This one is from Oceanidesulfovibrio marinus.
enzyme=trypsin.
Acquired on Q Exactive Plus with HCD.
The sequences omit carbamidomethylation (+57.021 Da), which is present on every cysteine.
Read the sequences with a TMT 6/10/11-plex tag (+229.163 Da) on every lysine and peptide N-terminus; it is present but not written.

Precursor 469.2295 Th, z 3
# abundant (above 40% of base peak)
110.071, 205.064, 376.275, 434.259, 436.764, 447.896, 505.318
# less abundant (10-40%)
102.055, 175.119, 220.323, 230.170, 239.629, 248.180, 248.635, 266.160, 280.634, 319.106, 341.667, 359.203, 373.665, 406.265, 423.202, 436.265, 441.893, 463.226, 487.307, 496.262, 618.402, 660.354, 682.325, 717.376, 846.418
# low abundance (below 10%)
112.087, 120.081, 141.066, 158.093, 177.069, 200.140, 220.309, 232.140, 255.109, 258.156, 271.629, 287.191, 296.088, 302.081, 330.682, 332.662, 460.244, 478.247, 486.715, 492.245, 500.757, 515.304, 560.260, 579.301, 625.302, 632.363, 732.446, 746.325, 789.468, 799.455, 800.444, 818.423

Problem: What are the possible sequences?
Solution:
* GFPEGEHTM(+15.99)R: 0.99

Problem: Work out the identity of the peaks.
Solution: 102.055 [imm. E], 110.071 [imm. H], 112.087 [imm. R-NH3], 120.081 [imm. F], 158.093 [y1-NH3], 175.119 [y1], 230.170 [whole tag], 248.635 [y4-CH4SO^2], 258.156 [y2-CH4SO], 271.629 [y4-H2O^2], 280.634 [y4^2], 287.191 [b1], 341.667 [y6-CH4SO^2], 359.203 [y3-CH4SO], 373.665 [y6^2], 406.265 [a2], 423.202 [y3], 434.259 [b2], 447.896 [p-CH4SO^3], 463.226 [p-H2O^3], 486.715 [y8^2], 492.245 [b7^2], 496.262 [y4-CH4SO], 560.260 [y4], 625.302 [y5-CH4SO], 632.363 [a4], 660.354 [b4], 682.325 [y6-CH4SO], 717.376 [b5], 746.325 [y6], 818.423 [a6], 846.418 [b6]

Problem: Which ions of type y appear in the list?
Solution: y1, y3, y4, y6 and y8.